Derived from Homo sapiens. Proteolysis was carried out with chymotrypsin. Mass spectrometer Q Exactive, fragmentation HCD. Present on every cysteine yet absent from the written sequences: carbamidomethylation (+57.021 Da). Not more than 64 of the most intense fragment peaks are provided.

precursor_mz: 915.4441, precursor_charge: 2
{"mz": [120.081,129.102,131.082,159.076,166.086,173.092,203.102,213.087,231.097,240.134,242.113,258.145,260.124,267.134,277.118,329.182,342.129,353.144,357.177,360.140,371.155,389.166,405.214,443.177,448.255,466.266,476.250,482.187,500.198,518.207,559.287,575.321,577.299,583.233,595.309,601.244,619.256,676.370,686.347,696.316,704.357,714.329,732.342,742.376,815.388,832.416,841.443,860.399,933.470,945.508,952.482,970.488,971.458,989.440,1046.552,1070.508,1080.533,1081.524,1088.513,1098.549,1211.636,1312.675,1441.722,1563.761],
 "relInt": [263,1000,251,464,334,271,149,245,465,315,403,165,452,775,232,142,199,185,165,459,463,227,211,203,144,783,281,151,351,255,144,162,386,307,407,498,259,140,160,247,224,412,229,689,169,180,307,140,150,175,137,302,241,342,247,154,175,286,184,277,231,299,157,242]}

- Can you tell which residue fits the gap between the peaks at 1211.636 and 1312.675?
  Measured gap 101.039 versus residue mass 101.048: a match to threonine (T).

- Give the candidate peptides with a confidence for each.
  SATEETLQEVFEKATF
Est. probability: 99%
Runners-up: none close

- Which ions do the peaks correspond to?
  466.266	y4
267.134	y2
742.376	y6
601.244	b6-18
231.097	int(TE)
159.076	b2
371.155	b4-18
360.140	int(TEE)
260.124	b3
714.329	b7-18
595.309	y5
242.113	b3-18
577.299	y5-18
500.198	b5-18
989.440	b9
166.086	y1
240.134	int(EK-18)
841.443	y7
970.488	y8
1312.675	y11
1081.524	y9-17
476.250	int(FEKA)
1098.549	y9
173.092	int(AT)
120.081	F immonium
619.256	b6
518.207	b5
131.082	a2
213.087	int(TE-18)
1563.761	b14
277.118	int(FE)
1211.636	y10
732.342	b7
389.166	b4
405.214	int(FEK)
342.129	int(TEE-18)
1088.513	b10
1080.533	y9-18
357.177	int(QEV)
258.145	int(EK)
1441.722	y12
1070.508	b10-18
203.102	int(TE-28)
448.255	y4-18
329.182	int(EKA)
860.399	b8
952.482	y8-18

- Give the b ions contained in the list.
  b2, b3, b4, b5, b6, b7, b8, b9, b10 and b14.

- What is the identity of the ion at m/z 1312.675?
  The signal at m/z 1312.675 is annotated y11: the last 11 residues (TLQEVFEKATF), charge 1+.